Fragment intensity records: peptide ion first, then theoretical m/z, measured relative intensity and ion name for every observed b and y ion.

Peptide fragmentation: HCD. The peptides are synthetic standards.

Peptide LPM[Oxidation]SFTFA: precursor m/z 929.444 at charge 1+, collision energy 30
211.1441 = 619 "b2" | 237.1234 = 200 "y2" | 358.1795 = 310 "b3" | 445.2115 = 719 "b4" | 592.2800 = 569 "b5" | 693.3276 = 559 "b6" | 816.3597 = 999 "y7"

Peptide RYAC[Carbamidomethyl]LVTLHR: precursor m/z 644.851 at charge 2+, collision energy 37
175.1190 = 999 "y1" | 312.1779 = 70 "y2" | 320.1717 = 40 "b2" | 382.1996 = 20 "b6²⁺" | 425.2619 = 50 "y3" | 432.7234 = 50 "b7²⁺" | 526.3096 = 90 "y4" | 551.2395 = 50 "b4" | 557.7949 = 40 "b9²⁺" | 566.8002 = 30 "y9²⁺" |
625.3780 = 80 "y5" | 664.3235 = 90 "b5" | 738.4621 = 70 "y6" | 763.3920 = 90 "b6" | 864.4396 = 180 "b7" | 898.4927 = 90 "y7" | 969.5298 = 200 "y8" | 977.5237 = 280 "b8" | 1114.5826 = 200 "b9" | 1132.5931 = 290 "y9"

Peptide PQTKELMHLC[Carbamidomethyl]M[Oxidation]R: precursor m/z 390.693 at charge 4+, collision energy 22
226.1186 = 400 "b2" | 228.1343 = 200 "b4²⁺" | 292.6556 = 300 "b5²⁺" | 298.1382 = 500 "y4²⁺" | 322.1544 = 100 "y2" | 322.5006 = 200 "b8³⁺" | 327.1663 = 300 "b3" | 360.1953 = 100 "b9³⁺" | 366.6676 = 400 "y5²⁺" | 432.1879 = 599 "y6²⁺" |
445.5508 = 400 "y10³⁺" | 482.1850 = 200 "y3" | 483.2473 = 999 "b8²⁺" | 488.2370 = 400 "y11³⁺" | 488.7299 = 799 "y7²⁺" | 553.2512 = 500 "y8²⁺" | 595.2690 = 300 "y4"

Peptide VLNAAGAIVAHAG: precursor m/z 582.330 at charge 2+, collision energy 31
147.0764 = 40 "y2" | 213.1598 = 639 "b2" | 284.1353 = 450 "y3" | 284.1661 = 40 "y6²⁺" | 327.2027 = 529 "b3" | 355.1725 = 300 "y4" | 398.2398 = 240 "b4" | 454.2408 = 320 "y5" | 469.2769 = 140 "b5" | 526.2984 = 60 "b6" |
567.3250 = 250 "y6" | 597.3355 = 60 "b7" | 638.3621 = 160 "y7" | 695.3835 = 999 "y8" | 766.4206 = 779 "y9" | 837.4577 = 340 "y10" | 951.5007 = 689 "y11"

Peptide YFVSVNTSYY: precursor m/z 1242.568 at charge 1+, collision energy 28
182.0812 = 16 "y1" | 311.1390 = 999 "b2" | 345.1445 = 222 "y2" | 410.2074 = 523 "b3" | 432.1765 = 111 "y3" | 497.2395 = 571 "b4" | 533.2242 = 79 "y4" | 596.3079 = 222 "b5" | 647.2672 = 190 "y5" | 710.3508 = 222 "b6" |
746.3356 = 111 "y6" | 811.3985 = 270 "b7" | 833.3676 = 63 "y7" | 898.4305 = 95 "b8" | 932.4360 = 63 "y8" | 1061.4939 = 79 "b9"

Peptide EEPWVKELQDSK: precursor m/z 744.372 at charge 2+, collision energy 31
147.1128 = 50 "y1" | 234.1448 = 230 "y2" | 259.0925 = 90 "b2" | 349.1718 = 50 "y3" | 356.1452 = 30 "b3" | 477.2303 = 40 "y4" | 566.8035 = 60 "y9²⁺" | 590.3144 = 70 "y5" | 615.3299 = 999 "y10²⁺" | 641.2930 = 20 "b5" |
679.8512 = 20 "y11²⁺" | 719.3570 = 120 "y6" | 847.4520 = 260 "y7" | 898.4305 = 10 "b7" | 946.5204 = 200 "y8" | 1132.5997 = 70 "y9" | 1229.6525 = 110 "y10" | 1254.6001 = 20 "b10"

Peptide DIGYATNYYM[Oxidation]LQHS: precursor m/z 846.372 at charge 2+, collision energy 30
229.1183 = 579 "b2" | 243.1088 = 380 "y2" | 286.1397 = 999 "b3" | 371.1674 = 160 "y3" | 449.2031 = 170 "b4" | 484.2514 = 170 "y4" | 520.2402 = 120 "b5" | 631.2868 = 310 "y5" | 794.3502 = 579 "y6" | 957.4135 = 330 "y7" |
1071.4564 = 370 "y8" | 1172.5040 = 579 "y9" | 1243.5413 = 460 "y10" | 1463.6260 = 150 "y12"